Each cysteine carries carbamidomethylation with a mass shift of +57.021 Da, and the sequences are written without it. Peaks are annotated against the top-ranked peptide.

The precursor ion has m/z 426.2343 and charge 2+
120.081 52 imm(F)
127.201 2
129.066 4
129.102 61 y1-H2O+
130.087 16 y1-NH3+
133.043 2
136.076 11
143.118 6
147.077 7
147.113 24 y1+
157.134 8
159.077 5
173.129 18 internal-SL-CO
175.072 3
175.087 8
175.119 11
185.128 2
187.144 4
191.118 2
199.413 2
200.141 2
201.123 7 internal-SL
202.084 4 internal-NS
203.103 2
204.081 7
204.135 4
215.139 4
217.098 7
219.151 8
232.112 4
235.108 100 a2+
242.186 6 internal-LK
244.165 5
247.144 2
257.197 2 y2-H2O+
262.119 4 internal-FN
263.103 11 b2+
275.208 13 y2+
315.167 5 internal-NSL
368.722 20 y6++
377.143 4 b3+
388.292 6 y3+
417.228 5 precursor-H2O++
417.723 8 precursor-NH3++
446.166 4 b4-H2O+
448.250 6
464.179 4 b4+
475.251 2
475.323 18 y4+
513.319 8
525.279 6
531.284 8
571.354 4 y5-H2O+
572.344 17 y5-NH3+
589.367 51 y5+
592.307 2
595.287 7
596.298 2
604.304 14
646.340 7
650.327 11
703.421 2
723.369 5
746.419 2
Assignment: DFNSLKK
Probability correct: 99%
Precursor error: -1.0 ppm
Matched intensity: 69%
Cleavages seen: 6 of 6
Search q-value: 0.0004
Precursor neutral mass: 850.454 Da

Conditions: The proteins had been digested by trypsin. Acquired with HCD fragmentation.